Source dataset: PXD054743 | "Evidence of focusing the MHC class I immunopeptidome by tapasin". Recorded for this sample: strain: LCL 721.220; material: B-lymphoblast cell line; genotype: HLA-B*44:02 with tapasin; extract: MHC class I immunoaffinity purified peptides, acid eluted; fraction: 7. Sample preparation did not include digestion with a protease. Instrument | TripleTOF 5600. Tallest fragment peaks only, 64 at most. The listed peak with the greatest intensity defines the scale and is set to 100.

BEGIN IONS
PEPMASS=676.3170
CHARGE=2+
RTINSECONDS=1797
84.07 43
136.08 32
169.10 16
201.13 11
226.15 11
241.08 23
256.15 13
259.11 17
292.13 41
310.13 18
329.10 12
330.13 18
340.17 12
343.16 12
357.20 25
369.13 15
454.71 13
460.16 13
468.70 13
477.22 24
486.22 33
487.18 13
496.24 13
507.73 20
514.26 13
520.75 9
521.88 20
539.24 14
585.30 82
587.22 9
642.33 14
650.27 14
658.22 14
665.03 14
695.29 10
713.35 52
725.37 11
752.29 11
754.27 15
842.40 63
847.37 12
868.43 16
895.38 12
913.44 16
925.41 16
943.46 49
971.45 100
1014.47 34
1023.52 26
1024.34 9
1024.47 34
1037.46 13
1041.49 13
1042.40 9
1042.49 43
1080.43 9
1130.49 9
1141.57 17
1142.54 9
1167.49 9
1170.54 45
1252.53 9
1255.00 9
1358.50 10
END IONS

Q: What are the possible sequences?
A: AERLDQEEAQY [99%]

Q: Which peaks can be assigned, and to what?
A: 310.13 y2, 330.13 int EEA, 340.17 b3-17, 357.20 b3, 477.22 b8-18^2, 486.22 b8^2, 514.26 int ERLD, 585.30 b5, 713.35 b6, 842.40 b7, 971.45 b8, 1024.47 b9-18, 1042.49 b9, 1142.54 a10, 1170.54 b10